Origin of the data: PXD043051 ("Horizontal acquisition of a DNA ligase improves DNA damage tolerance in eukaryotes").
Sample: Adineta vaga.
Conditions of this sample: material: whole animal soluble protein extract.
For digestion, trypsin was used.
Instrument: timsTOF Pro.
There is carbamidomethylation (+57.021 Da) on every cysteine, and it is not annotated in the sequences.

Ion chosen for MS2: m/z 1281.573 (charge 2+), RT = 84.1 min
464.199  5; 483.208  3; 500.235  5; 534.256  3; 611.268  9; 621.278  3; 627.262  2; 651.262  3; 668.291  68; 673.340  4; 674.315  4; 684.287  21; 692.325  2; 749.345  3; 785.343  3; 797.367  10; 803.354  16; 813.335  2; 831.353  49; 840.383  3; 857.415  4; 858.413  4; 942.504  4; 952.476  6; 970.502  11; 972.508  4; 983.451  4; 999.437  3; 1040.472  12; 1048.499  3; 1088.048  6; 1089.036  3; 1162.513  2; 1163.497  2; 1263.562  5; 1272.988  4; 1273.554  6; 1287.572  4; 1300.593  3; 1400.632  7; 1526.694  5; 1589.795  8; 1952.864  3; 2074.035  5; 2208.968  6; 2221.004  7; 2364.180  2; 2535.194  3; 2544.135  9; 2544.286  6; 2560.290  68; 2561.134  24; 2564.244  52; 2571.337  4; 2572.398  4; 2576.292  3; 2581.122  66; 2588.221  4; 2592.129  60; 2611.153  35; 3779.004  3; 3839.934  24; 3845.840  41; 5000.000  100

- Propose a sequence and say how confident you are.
  (-17.03)-QLEEQGYPAYTTSAGWLGYSDDK
Reliability: near certain, 99%

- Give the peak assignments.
  464.199 y4+, 627.262 y5+, 684.287 y6+, 797.367 y7+, 983.451 y8+, 1040.472 y9+, 1400.632 y13+, 2208.968 y20+, 483.208 b4+, 611.268 b5+, 668.291 b6+, 831.353 b7+, 999.437 b9+, 1162.513 b10+, 1263.562 b11+, 651.262 b6-NH3+, 813.335 b7-H2O+, 803.354 a7+, 500.235 int(LEEQ), 534.256 int(PAYTT)

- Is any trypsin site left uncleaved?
  Missed sites: 0.